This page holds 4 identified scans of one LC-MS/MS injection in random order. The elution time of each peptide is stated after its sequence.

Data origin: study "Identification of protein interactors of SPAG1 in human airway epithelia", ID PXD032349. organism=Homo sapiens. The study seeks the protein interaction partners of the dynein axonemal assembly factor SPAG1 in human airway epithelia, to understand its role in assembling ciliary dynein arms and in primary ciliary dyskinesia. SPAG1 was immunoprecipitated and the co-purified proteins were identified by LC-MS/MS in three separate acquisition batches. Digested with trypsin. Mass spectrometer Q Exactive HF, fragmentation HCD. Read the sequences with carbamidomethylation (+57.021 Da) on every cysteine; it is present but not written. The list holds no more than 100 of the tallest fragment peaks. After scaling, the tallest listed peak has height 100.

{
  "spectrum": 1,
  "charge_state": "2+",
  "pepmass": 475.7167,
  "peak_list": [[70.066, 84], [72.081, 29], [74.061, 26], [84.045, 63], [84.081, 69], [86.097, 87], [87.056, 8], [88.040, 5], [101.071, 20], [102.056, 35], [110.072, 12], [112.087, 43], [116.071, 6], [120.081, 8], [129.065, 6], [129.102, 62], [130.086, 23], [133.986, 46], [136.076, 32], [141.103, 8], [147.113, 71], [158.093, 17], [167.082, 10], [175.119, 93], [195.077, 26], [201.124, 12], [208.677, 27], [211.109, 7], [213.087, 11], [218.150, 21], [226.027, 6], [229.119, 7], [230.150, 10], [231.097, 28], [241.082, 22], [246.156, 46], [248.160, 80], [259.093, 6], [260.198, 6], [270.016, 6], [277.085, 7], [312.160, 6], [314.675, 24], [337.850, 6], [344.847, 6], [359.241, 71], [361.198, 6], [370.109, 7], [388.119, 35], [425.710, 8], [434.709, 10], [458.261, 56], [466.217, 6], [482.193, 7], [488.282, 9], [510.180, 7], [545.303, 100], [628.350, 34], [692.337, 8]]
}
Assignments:
y1 +R	175.119
y2 +A	246.156
y3 +L	359.241
y4 +E	488.282
y5 +G	545.303
y6 +M[Oxidation]	692.337
b2 +EE	259.093
y1-NH3	158.093
b2-H2O	241.082
b3-H2O	388.119
a1	102.056
a2	231.097
imm. E-H2O	84.045
imm. L/I	86.097
imm. R-NH3	112.087
Proposed sequence: EEM[Oxidation]GELAR
Match probability: 99%
Eluted at 8.9 min

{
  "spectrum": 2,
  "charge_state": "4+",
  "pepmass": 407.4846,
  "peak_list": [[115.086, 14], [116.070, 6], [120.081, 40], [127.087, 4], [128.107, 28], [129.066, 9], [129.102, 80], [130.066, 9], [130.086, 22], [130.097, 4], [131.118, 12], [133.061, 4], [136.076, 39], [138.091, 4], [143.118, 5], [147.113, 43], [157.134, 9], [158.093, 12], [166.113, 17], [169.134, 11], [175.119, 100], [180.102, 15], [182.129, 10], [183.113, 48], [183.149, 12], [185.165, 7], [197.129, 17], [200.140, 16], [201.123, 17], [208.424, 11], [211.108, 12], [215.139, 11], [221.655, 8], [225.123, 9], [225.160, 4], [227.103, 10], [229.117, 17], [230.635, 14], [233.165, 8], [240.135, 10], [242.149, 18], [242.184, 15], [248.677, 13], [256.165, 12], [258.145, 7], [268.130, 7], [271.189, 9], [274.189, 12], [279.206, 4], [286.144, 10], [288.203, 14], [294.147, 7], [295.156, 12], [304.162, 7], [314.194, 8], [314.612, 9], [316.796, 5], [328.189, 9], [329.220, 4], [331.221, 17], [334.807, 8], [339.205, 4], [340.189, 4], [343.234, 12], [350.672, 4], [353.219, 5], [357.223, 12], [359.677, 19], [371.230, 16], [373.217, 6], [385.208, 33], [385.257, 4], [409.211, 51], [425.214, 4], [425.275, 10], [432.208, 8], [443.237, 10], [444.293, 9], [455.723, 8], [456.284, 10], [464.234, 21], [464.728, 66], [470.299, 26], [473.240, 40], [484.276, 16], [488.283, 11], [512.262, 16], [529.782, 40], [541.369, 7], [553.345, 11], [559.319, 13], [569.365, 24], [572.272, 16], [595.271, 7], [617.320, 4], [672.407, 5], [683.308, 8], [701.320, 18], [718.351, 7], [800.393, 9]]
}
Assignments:
y1 +R	175.119
y2 +R	331.221
y2++	166.113
y3++ +E	230.635
y4++ +E	295.156
y5 +E	718.351
y5++	359.677
y6++ +V	409.211
y7++ +Q	473.240
y8++ +L	529.782
b2 +LK	242.184
b3 +E	371.230
b4 +V	470.299
b5 +V	569.365
y1-NH3	158.093
y2-NH3	314.194
y3-NH3	443.237
y4-NH3	572.272
y5-NH3	701.320
y5-H2O++	350.672
y6-NH3	800.393
y7-H2O++	464.234
y7-NH3++	464.728
b2-NH3	225.160
b3-H2O	353.219
a3	343.234
a5	541.369
internal-EVV	328.189
internal-KEVV	456.284
Proposed sequence: LKEVVLQVEEERR
Match probability: 99%
Eluted at 20.3 min

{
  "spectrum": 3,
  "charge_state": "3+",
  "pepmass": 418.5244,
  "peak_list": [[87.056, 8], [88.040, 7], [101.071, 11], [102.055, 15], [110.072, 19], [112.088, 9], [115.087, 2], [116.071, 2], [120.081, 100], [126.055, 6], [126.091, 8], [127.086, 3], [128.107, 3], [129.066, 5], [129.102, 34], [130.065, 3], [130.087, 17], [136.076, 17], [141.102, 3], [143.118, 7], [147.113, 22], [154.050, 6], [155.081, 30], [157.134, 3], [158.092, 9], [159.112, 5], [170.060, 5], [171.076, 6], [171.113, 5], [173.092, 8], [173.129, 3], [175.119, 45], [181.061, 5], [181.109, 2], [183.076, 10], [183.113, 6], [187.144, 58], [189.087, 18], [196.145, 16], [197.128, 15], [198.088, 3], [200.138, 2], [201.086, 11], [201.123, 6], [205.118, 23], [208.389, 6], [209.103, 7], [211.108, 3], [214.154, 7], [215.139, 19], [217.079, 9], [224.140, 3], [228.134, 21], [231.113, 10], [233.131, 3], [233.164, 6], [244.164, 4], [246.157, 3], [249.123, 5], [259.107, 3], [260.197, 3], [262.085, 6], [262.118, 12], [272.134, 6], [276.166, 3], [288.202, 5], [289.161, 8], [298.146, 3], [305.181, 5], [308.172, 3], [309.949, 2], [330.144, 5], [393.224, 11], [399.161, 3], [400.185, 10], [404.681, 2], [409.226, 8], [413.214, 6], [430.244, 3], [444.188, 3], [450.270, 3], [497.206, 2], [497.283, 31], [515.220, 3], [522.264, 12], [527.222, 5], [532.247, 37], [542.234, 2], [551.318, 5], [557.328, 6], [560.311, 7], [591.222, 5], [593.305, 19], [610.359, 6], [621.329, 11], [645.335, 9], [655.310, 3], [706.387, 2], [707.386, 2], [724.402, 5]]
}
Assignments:
y1 +R	175.119
y2 +N	289.161
y4 +DQ	532.247
y5 +I	645.335
b2 +EA	201.086
y1-NH3	158.092
y2-NH3	272.134
y4-NH3	515.220
b2-H2O	183.076
b3-H2O	330.144
b4-H2O	444.188
b5-H2O	591.222
a1	102.055
a2	173.092
imm. N	87.056
imm. D	88.040
imm. Q	101.071
imm. R-NH3	112.088
imm. F	120.081
Proposed sequence: EAFNM[Oxidation]IDQNR
Match probability: 99%
Eluted at 18.7 min

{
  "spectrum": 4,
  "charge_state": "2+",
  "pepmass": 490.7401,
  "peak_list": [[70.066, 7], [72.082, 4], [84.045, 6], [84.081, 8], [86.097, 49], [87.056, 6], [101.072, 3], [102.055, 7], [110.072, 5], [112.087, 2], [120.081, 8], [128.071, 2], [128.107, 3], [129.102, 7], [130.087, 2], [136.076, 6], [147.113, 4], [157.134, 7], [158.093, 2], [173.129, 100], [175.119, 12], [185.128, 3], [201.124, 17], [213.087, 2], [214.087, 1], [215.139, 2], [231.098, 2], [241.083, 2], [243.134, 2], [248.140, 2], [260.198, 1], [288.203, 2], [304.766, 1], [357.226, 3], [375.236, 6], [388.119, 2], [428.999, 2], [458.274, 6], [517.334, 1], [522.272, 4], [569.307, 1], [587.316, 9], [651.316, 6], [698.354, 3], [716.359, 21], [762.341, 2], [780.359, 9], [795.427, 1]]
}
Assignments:
y1 +R	175.119
y2 +L	288.203
y3 +S	375.236
y4 +M[Oxidation]	522.272
y5 +E	651.316
y6 +E	780.359
b2 +SL	201.124
y1-NH3	158.093
y3-H2O	357.226
y4-CH4SO	458.274
y5-CH4SO	587.316
y6-CH4SO	716.359
y6-H2O	762.341
a2	173.129
internal-LE-CO	215.139
internal-LE	243.134
imm. E-H2O	84.045
imm. L/I	86.097
imm. E	102.055
imm. R-NH3	112.087
Proposed sequence: SLEEM[Oxidation]SLR
Match probability: 99%
Eluted at 15.8 min